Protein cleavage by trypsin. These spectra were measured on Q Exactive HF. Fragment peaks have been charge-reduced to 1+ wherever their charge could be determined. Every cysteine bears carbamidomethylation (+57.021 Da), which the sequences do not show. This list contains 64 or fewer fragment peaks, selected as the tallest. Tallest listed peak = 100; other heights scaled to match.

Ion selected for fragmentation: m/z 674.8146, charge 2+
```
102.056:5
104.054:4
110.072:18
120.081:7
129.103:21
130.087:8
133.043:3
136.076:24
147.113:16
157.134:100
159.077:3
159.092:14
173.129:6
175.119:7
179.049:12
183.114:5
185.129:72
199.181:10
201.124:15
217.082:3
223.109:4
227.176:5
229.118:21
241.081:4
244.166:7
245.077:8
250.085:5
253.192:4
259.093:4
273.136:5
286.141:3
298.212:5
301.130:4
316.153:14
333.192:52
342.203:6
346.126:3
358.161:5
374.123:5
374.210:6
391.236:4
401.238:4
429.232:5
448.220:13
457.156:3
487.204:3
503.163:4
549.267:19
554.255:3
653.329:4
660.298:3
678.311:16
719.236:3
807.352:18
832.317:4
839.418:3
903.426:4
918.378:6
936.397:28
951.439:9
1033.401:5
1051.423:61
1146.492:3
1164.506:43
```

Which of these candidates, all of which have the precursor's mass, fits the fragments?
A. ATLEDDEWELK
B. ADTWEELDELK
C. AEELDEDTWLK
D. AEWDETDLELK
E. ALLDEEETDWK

Answer: E

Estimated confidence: 99%
Fragment annotation: 102.056: immonium E; 129.103: y1-H2O; 130.087: y1-NH3; 147.113: y1; 157.134: a2; 159.092: immonium W; 185.129: b2; 199.181: int LL-CO; 201.124: int LD-CO; 217.082: int TD; 227.176: int LL; 229.118: int LD; 241.081: int EE-H2O; 245.077: int DE; 259.093: int EE; 298.212: b3; 333.192: y2; 342.203: int LLD; 346.126: int ETD; 358.161: int LDE; 374.123: int DEE; 448.220: y3; 487.204: int LDEE; 503.163: int DEEE; 549.267: y4; 660.298: y5-H2O; 678.311: y5; 807.352: y6; 918.378: y7-H2O; 936.397: y7; 1051.423: y8; 1146.492: y9-H2O; 1164.506: y9